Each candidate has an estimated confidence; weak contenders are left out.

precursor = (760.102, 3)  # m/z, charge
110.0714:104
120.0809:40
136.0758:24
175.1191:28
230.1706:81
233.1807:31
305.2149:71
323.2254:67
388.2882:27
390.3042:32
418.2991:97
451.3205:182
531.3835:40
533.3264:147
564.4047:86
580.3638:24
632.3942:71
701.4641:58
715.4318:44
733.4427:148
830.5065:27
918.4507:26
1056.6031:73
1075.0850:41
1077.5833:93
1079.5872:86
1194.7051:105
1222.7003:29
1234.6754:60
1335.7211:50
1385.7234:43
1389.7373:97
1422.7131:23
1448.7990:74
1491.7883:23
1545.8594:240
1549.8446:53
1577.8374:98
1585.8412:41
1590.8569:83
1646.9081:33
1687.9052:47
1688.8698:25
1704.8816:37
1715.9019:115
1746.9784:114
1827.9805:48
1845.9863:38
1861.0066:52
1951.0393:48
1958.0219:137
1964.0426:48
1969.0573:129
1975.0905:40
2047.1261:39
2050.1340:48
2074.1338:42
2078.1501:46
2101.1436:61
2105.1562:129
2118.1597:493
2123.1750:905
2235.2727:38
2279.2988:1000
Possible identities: no confident match
Neutral mass: 2277.284 Da

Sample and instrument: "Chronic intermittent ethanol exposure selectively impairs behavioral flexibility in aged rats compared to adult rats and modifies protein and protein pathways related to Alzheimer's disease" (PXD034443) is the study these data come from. The sample was taken from Rattus norvegicus. Sample details: material: hippocampus; time: young adult (8 weeks old at start); tmt mix: ethanol gavage and water gavage rats; fraction: 2. Proteins were cut into peptides with trypsin. Spectra were acquired on Q Exactive HF.